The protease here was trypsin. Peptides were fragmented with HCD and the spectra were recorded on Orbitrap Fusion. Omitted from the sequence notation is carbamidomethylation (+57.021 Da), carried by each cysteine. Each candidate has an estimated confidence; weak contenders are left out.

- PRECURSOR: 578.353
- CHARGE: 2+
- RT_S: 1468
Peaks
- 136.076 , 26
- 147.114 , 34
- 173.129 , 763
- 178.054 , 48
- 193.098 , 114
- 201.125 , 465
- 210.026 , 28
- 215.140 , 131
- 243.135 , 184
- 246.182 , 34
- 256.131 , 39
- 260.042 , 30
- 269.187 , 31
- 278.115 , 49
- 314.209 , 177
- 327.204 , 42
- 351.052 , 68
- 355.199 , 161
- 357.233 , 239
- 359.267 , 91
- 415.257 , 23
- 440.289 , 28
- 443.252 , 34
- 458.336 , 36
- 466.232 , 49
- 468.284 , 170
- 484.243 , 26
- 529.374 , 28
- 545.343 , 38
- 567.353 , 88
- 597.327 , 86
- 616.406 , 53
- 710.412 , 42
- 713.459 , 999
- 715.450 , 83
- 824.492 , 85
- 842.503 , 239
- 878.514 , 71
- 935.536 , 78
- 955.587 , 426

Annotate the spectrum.
147.11 = y1, 246.18 = y2, 359.27 = y3, 458.34 = y4, 529.37 = y5, 616.41 = y6, 713.46 = y7, 357.23 = y7++, 842.50 = y8, 955.59 = y9, 201.13 = b2, 314.21 = b3, 443.25 = b4, 824.49 = y8-H2O, 173.13 = a2, 415.26 = a4, 215.14 = internal LE-CO, 243.14 = internal LE, 256.13 = internal PSA, 355.20 = internal PSAV, 468.28 = internal PSAVI, 567.35 = internal PSAVIV

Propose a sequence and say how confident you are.
1. SILEPSAVIVK | 0.99

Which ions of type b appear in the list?
b2, b3 and b4.